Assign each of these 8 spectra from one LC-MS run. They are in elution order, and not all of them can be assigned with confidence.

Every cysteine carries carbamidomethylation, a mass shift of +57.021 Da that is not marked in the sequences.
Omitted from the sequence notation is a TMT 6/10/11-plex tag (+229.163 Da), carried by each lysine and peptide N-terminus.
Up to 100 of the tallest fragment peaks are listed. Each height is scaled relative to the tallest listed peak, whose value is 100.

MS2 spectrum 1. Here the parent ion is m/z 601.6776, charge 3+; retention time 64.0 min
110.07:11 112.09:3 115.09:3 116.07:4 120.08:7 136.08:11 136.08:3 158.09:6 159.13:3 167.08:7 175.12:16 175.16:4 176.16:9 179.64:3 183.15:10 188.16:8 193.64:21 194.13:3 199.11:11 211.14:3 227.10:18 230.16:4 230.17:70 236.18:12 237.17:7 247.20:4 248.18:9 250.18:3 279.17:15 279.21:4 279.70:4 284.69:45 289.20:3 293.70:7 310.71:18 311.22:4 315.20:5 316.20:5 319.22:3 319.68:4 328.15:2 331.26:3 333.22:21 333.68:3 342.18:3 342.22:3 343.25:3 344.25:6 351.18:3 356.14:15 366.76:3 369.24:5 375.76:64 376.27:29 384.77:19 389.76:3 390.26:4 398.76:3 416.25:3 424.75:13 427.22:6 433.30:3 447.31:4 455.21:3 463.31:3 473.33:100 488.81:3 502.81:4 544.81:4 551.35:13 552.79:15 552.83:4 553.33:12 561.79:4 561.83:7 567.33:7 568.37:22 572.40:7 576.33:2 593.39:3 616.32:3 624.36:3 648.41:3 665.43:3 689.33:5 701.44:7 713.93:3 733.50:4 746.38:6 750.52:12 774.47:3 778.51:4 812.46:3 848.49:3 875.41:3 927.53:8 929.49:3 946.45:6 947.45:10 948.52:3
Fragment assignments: 473.33 = y2, 230.17 = cleaved tag, 284.69 = b3-H3PO4++, 376.27 = y1, 568.37 = b3-H3PO4, 193.64 = b1++, 333.22 = b4-H3PO4++, 356.14 = int. PEE, 927.53 = y6, 572.40 = y3, 237.17 = y2++, 701.44 = y4, 567.33 = b8-H3PO4++, 746.38 = b4-NH3, 502.81 = b7-H3PO4++, 778.51 = b5-H3PO4, 389.76 = b5-H3PO4++, 665.43 = b4-H3PO4, 455.21 = int. PEEV, 250.18 = b2++, 616.32 = b8++, 112.09 = imm R-NH3, 812.46 = y5-H2O, 333.68 = b3++
Call: RLS(+79.97)PIPEEVPK (99%)
Modifications: phosphorylation on S3
Theoretical neutral mass: 1802.0109 Da
Observed mass: 1802.011 Da
Order not fixed by the main ion series: P4-I5, P6-E7

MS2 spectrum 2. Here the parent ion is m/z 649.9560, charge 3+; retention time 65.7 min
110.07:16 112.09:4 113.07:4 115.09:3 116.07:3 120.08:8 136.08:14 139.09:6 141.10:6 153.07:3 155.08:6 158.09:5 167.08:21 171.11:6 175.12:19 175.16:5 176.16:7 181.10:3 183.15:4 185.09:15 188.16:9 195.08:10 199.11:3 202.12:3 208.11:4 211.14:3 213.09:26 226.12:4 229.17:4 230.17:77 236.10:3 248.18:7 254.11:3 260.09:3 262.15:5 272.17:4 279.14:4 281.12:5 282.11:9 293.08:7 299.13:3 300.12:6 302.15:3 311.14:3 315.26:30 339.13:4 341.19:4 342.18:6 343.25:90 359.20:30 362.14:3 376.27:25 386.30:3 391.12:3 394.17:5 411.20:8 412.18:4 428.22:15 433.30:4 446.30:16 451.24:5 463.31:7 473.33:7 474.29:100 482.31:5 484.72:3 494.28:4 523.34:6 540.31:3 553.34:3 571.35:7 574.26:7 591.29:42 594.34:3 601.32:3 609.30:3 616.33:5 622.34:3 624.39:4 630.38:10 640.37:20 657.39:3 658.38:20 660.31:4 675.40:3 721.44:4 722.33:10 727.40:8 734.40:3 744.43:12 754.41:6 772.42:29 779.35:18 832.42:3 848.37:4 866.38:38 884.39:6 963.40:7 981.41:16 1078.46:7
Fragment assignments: 474.29 = b2, 343.25 = b1, 230.17 = cleaved tag, 591.29 = y5-H3PO4, 866.38 = y8-H3PO4, 315.26 = a1, 359.20 = y3, 772.42 = b5, 213.09 = int. PD, 167.08 = int. PS-H2O, 640.37 = b4-H2O, 658.38 = b4, 175.12 = y1, 779.35 = y7-H3PO4, 446.30 = a2, 981.41 = y9-H3PO4, 185.09 = int. PS, 428.22 = y4-H3PO4, 136.08 = imm Y, 744.43 = a5, 722.33 = y6-H3PO4, 630.38 = a4, 282.11 = int. PDS-H2O, 1078.46 = y10-H3PO4, 571.35 = b3, 300.12 = int. PDS, 342.18 = y3-NH3, 754.41 = b5-H2O, 262.15 = y2, 158.09 = y1-NH3, 281.12 = int. PSN-H2O, 112.09 = imm R-NH3, 341.19 = y3-H2O, 260.09 = int. DSG, 391.12 = int. DSGM, 299.13 = int. PSN
Call: LMPSNPDSGMYS(+79.97)PSR (99%)
Modifications: phosphorylation on S12
Theoretical neutral mass: 1946.8470 Da
Observed mass: 1946.846 Da
Order not fixed by the main ion series: P6-S12

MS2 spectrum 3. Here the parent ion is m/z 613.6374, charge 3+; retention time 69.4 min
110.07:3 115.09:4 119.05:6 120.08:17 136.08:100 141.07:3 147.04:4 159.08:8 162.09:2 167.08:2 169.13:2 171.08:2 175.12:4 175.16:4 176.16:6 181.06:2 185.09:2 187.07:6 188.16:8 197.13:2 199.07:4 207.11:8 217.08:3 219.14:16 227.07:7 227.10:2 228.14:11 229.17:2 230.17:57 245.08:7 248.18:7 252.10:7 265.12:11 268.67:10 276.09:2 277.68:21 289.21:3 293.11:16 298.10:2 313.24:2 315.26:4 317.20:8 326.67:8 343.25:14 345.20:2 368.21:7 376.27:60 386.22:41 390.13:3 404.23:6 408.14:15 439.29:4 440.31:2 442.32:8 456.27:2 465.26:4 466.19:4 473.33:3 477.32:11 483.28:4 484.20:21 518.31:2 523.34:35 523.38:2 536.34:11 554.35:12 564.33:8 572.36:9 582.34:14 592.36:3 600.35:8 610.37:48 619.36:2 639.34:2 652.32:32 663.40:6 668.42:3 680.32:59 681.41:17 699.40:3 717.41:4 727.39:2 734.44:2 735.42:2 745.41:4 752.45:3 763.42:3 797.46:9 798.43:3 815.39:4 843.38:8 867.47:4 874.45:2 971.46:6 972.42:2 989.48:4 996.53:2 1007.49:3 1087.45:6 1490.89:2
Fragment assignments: 136.08 = imm Y, 376.27 = y1, 680.32 = b4, 230.17 = cleaved tag, 610.37 = y3, 386.22 = b2-H3PO4, 523.34 = y2, 652.32 = a4, 484.20 = b2, 120.08 = imm F, 681.41 = y4, 293.11 = int. YE, 408.14 = int. YED, 582.34 = b4-H3PO4, 265.12 = int. YE-CO, 317.20 = b1, 159.08 = int. AS, 843.38 = b5, 368.21 = y5-NH3++, 245.08 = int. ED, 227.07 = int. ED-H2O, 187.07 = int. DA, 663.40 = y4-H2O, 1087.45 = b7, 989.48 = b7-H3PO4, 815.39 = a5, 745.41 = b5-H3PO4, 483.28 = b3-H3PO4, 867.47 = y6, 466.19 = b2-H2O, 289.21 = a1, 217.08 = int. ED-CO, 752.45 = y5, 592.36 = y3-H2O, 390.13 = int. YED-H2O, 141.07 = int. AS-H2O, 874.45 = b6-H3PO4, 169.13 = int. PV-CO, 734.44 = y5-H2O, 996.53 = y7, 197.13 = int. PV, 735.42 = y5-NH3, 972.42 = b6
Call: SS(+79.97)PVYEDAASFK (99%)
Modifications: phosphorylation on S2
Theoretical neutral mass: 1837.8905 Da
Observed mass: 1837.890 Da
Order not fixed by the main ion series: P3-V4

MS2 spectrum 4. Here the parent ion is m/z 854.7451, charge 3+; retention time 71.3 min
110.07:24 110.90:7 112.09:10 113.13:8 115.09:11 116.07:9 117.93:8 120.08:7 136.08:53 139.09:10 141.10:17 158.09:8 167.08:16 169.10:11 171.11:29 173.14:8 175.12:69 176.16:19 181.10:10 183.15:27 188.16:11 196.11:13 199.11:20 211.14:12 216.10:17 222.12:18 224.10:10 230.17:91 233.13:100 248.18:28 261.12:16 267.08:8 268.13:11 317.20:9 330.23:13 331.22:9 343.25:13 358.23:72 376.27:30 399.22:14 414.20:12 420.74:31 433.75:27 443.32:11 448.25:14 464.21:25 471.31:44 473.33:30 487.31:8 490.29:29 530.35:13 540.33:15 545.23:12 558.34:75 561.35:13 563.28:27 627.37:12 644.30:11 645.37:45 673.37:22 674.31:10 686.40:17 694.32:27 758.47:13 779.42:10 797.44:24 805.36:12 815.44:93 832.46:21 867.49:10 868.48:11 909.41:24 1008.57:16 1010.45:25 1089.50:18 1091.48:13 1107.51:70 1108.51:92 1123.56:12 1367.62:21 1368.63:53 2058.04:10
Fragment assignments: 233.13 = int. PY-CO, 815.44 = b6-H3PO4, 1108.51 = y10 isotope, 230.17 = cleaved tag, 558.34 = b3, 358.23 = b1, 1107.51 = y10, 175.12 = y1, 136.08 = imm Y, 1368.63 = y12 isotope, 645.37 = b4, 471.31 = b2, 171.11 = int. PT-CO, 183.15 = int. PL-CO, 563.28 = y5, 694.32 = y6, 464.21 = y4, 1010.45 = y9, 909.41 = y8, 1367.62 = y12, 199.11 = int. PT, 1089.50 = y10-H2O, 216.10 = int. SQ, 141.10 = int. AP-CO, 261.12 = int. PY, 540.33 = b3-H2O, 530.35 = a3, 330.23 = a1, 1123.56 = b8, 211.14 = int. PL, 627.37 = b4-H2O, 545.23 = int. PTSQM, 805.36 = y7-NH3, 414.20 = int. PTSQ, 443.32 = a2, 169.10 = int. AP, 644.30 = int. PTSQMV, 181.10 = int. PT-H2O, 112.09 = imm R-NH3, 674.31 = int. PYPTSQ, 158.09 = y1-NH3
Call: QLSSTS(+79.97)PLAPYPTSQMVSSDR via the M+1 peak (65%); QLSST(+79.97)SPLAPYPTSQMVSSDR via the M+1 peak (35%)
These differ only in where the modification sits.
Observed mass: 2561.213 Da (M+1 peak)

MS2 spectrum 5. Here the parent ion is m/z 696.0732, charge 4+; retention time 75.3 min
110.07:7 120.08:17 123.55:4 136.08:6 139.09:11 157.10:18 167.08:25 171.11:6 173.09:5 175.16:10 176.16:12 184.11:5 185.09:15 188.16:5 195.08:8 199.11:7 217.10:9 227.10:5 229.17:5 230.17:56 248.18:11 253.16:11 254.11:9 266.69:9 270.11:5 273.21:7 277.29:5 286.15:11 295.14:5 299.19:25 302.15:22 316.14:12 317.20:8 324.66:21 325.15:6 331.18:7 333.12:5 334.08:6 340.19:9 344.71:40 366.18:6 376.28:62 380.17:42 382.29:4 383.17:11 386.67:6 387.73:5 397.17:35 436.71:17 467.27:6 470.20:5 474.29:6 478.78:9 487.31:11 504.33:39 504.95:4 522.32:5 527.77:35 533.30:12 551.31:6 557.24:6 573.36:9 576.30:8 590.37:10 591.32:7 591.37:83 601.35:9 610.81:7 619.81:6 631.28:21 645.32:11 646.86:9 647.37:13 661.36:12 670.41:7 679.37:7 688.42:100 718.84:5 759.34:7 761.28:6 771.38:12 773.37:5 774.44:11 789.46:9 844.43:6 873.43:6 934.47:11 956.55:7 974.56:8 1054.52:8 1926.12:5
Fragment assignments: 688.42 = y4, 591.37 = y3, 376.28 = y1, 230.17 = cleaved tag, 380.17 = b4++, 344.71 = y4++, 504.33 = y2, 397.17 = b1, 527.77 = b7-H3PO4++, 167.08 = int. PS-H2O, 631.28 = b3, 157.10 = int. PS-CO, 120.08 = imm F, 436.71 = b5++, 185.09 = int. PS, 661.36 = b4-H3PO4, 533.30 = b3-H3PO4, 316.14 = b3++, 774.44 = b5-H3PO4, 487.31 = y2-NH3, 789.46 = y5, 573.36 = y3-H2O, 1054.52 = b7-H3PO4, 576.30 = b8-H3PO4++, 759.34 = b4, 331.18 = b4-H3PO4++, 670.41 = y4-H2O, 110.07 = imm H, 199.11 = int. TP, 171.11 = int. TP-CO, 619.81 = b9-H3PO4++, 173.09 = int. AT, 387.73 = b5-H3PO4++
Call: S(+79.97)PHQLLS(+79.97)PSSFS(+79.97)PSATPSQK (65%); S(+79.97)PHQLLS(+79.97)PSS(+79.97)FSPSATPSQK (20%); S(+79.97)PHQLLS(+79.97)PSSFSPS(+79.97)ATPSQK (10%)
These differ only in where the modification sits.
Observed mass: 2780.264 Da

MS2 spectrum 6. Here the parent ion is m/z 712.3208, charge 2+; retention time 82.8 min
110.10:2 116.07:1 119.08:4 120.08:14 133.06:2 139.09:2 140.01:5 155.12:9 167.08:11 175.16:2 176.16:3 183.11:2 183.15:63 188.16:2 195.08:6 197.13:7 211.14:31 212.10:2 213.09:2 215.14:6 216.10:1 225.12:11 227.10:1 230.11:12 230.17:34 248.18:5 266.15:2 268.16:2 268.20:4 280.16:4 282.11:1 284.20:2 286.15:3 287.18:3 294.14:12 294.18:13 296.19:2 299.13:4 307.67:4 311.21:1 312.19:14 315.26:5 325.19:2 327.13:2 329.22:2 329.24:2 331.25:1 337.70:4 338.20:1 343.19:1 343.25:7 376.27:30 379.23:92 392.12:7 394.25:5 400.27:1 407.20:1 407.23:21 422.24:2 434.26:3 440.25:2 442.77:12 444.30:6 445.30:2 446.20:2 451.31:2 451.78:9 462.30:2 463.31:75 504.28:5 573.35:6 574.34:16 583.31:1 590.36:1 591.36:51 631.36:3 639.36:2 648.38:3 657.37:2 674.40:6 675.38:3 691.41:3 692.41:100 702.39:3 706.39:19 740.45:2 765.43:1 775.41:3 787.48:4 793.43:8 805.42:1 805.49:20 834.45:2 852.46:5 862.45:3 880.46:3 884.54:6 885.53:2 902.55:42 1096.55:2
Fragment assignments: 591.36 = b3, 230.17 = cleaved tag, 706.39 = b4, 120.08 = imm F, 230.11 = y2, 793.43 = b5, 343.25 = b1, 444.30 = b2, 573.35 = b3-H2O, 852.46 = a6, 315.26 = a1, 299.13 = y3-H3PO4, 862.45 = b6-H2O, 880.46 = b6, 775.41 = b5-H2O, 213.09 = y2-NH3, 212.10 = y2-H2O, 133.06 = y1, 446.20 = y4-H3PO4, 1096.55 = b8-H3PO4, 765.43 = a5
Call: LTFDSSFS(+79.97)PN (99%)
Modifications: phosphorylation on S8
Theoretical neutral mass: 1422.6271 Da
Observed mass: 1422.627 Da
Order not fixed by the main ion series: F7-S8

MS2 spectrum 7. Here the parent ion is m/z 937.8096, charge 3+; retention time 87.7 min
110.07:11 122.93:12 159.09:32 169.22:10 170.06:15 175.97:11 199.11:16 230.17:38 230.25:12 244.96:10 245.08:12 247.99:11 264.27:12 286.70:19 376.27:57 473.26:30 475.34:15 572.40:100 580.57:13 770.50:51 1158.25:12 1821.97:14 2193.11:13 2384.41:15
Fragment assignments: 572.40 = y3, 376.27 = y1, 770.50 = y5, 230.17 = cleaved tag, 159.09 = imm W, 473.26 = b3-H3PO4, 286.70 = y3++, 199.11 = int. PT, 475.34 = y2
Call: SSS(+79.97)PSASLTENELLWEPTPVK via the M+1 peak (55%); SS(+79.97)SPSASLTENELLWEPTPVK via the M+1 peak (10%); SSSPS(+79.97)ASLTENELLWEPTPVK via the M+1 peak (5%); S(+79.97)SSPSASLTEN(+0.98)ELLWEPTPVK (5%)
Observed mass: 2810.407 Da (M+1 peak)

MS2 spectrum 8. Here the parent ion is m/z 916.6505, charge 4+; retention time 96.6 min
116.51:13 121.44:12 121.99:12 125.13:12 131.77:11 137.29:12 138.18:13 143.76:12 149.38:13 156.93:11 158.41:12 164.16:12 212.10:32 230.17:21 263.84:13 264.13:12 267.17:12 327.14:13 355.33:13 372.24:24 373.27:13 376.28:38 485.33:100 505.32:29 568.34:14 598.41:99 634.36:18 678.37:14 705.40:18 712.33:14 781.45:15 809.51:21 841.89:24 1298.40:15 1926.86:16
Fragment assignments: 485.33 = b3, 598.41 = b4, 376.28 = y1, 212.10 = int. PGG, 505.32 = y2, 372.24 = b2, 809.51 = b7, 230.17 = cleaved tag, 634.36 = y3, 705.40 = y4
Call: AALIPGGLS(+79.97)DGQFYS(+79.97)PPES(+79.97)EAGSEEAEEK (20%); AALIPGGLS(+79.97)DGQFYS(+79.97)PPESEAGS(+79.97)EEAEEK (20%); AALIPGGLS(+79.97)DGQFY(+79.97)S(+79.97)PPESEAGSEEAEEK (10%); AALIPGGLSDGQFYS(+79.97)PPES(+79.97)EAGS(+79.97)EEAEEK (10%)
These differ only in where the modification sits.
Observed mass: 3662.573 Da

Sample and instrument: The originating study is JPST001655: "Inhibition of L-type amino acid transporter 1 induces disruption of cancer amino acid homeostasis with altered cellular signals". Sample source (organism): Homo sapiens. Sample details: material: biliary tract cancer cells; strain: KKU-100; time: 30 min; extract: Fe(III)-IMAC phosphopeptide enrichment. Digestion enzyme: trypsin. MS/MS acquired on Q Exactive.